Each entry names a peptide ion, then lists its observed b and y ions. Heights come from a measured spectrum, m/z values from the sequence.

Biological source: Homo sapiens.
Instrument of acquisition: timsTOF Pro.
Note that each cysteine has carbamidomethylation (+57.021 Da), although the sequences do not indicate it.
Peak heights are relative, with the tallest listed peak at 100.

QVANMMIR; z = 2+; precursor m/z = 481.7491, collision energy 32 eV
[419.243,66][y3]  [550.284,70][y4]
[664.327,48][y5]  [675.295,39][b6]
[735.364,100][y6]

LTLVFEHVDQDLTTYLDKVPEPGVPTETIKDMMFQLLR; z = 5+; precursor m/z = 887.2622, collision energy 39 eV
[427.292,79][b4]  [529.346,100][y4]
[647.854,78][y10^2+]  [676.414,33][y5]
[698.378,84][y11^2+]  [762.899,62][y12^2+]
[861.950,74][y14^2+]  [938.495,44][y7]
[988.521,36][y17^2+]  [1002.502,99][b17^2+]
[1053.522,55][y8]  [1054.557,43][b9]
[1101.568,51][y19^2+]  [1182.615,8][b10]
[1229.131,92][b21^2+]  [1294.701,49][y10]
[1410.726,78][b12]

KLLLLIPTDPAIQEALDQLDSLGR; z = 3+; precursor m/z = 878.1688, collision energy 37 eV
[345.224,35][y3]  [432.257,67][y4]
[468.354,53][b4]  [544.291,27][y10^2+]
[547.283,55][y5]  [552.855,53][b10^2+]
[581.438,46][b5]  [588.374,36][b11^2+]
[644.916,21][b12^2+]  [660.367,34][y6]
[672.841,48][y12^2+]  [694.523,100][b6]
[708.945,47][b13^2+]  [729.383,35][y13^2+]
[773.466,26][b14^2+]  [788.426,20][y7]
[808.985,48][b15^2+]  [865.527,21][b16^2+]
[892.623,19][b8]  [903.453,28][y8]
[969.992,64][y18^2+]  [1007.650,70][b9]
[1016.537,27][y9]  [1026.534,22][y19^2+]
[1043.612,30][b19^2+]  [1087.574,21][y10]
[1175.740,28][b11]  [1216.617,37][y11]
[1344.675,22][y12]

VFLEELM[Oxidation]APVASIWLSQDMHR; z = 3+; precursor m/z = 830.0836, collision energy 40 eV
[443.218,39][y3]  [489.271,43][b4]
[558.245,42][y4]  [618.313,53][b5]
[672.330,68][y11^2+]  [686.304,24][y5]
[731.397,28][b6]  [770.390,100][y13^2+]
[773.336,49][y6]  [805.909,61][y14^2+]
[878.433,65][b7]  [879.427,37][y15^2+]
[886.420,24][y7]  [935.969,50][y16^2+]
[949.470,30][b8]  [1065.011,42][y18^2+]
[1072.499,38][y8]  [1121.553,50][y19^2+]
[1185.583,29][y9]  [1272.615,26][y10]

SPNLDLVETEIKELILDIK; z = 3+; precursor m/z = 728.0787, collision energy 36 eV
[260.197,62][y2]  [375.224,53][y3]
[488.308,54][y4]  [542.852,82][y9^2+]
[601.392,48][y5]  [657.898,75][y11^2+]
[714.476,27][y6]  [722.419,57][y12^2+]
[739.398,29][b7]  [771.953,14][y13^2+]
[828.495,45][y14^2+]  [843.519,45][y7]
[868.441,57][b8]  [886.009,53][y15^2+]
[942.551,100][y16^2+]  [962.020,42][b17^2+]
[971.614,24][y8]  [999.572,31][y17^2+]
[1098.531,68][b10]  [1211.615,33][b11]

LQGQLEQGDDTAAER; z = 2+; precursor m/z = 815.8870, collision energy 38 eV
[242.150,100][b2]  [299.171,39][b3]
[304.162,67][y2]  [375.199,82][y3]
[427.230,84][b4]  [446.236,48][y4]
[540.314,42][b5]  [547.283,20][y5]
[662.310,25][y6]  [669.357,90][b6]
[797.415,50][b7]  [834.359,37][y8]
[962.417,70][y9]  [1091.460,56][y10]
[1204.544,46][y11]  [1256.575,30][b12]
[1389.624,24][y13]

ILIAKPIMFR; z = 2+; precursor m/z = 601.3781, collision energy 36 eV
[227.175,58][b2]  [453.228,100][y3]
[663.365,51][y5]  [791.460,44][y6]
[862.497,64][y7]  [975.581,41][y8]

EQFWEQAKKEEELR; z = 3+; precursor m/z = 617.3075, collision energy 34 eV
[288.203,39][y2]  [546.288,27][y4]
[565.812,68][y9^2+]  [591.256,31][b4]
[630.333,57][y10^2+]  [675.331,11][y5]
[720.299,22][b5]  [723.373,100][y11^2+]
[796.907,48][y12^2+]  [803.426,32][y6]
[931.521,36][y7]  [1002.558,22][y8]
[1130.616,10][y9]  [1259.659,38][y10]

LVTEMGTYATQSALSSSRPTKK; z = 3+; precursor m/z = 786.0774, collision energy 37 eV
[213.160,56][b2]  [314.207,47][b3]
[315.208,99][y5^2+]  [443.250,65][b4]
[473.308,61][y4]  [574.291,70][b5]
[731.405,81][y14^2+]  [803.473,45][y7]
[863.460,63][y16^2+]  [890.505,35][y8]
[891.971,68][y17^2+]  [957.491,7][y18^2+]
[1022.012,55][y19^2+]  [1072.536,75][y20^2+]
[1122.070,100][y21^2+]  [1390.765,27][y13]

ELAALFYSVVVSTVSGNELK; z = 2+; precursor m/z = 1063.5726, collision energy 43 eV
[385.208,86][b4]  [389.239,63][y3]
[498.292,70][b5]  [560.304,74][y5]
[645.361,67][b6]  [647.336,78][y6]
[808.424,75][b7]  [847.452,55][y8]
[895.456,47][b8]  [934.484,94][y9]
[994.524,100][b9]  [1033.552,69][y10]
[1093.593,60][b10]  [1132.621,64][y11]
[1192.661,64][b11]  [1318.721,55][y13]

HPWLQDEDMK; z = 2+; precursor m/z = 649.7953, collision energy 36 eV
[278.153,91][y2]  [393.180,79][y3]
[522.223,100][y4]  [765.308,63][y6]
[878.392,74][y7]  [1021.437,26][b8]
[1064.472,54][y8]  [1161.525,74][y9]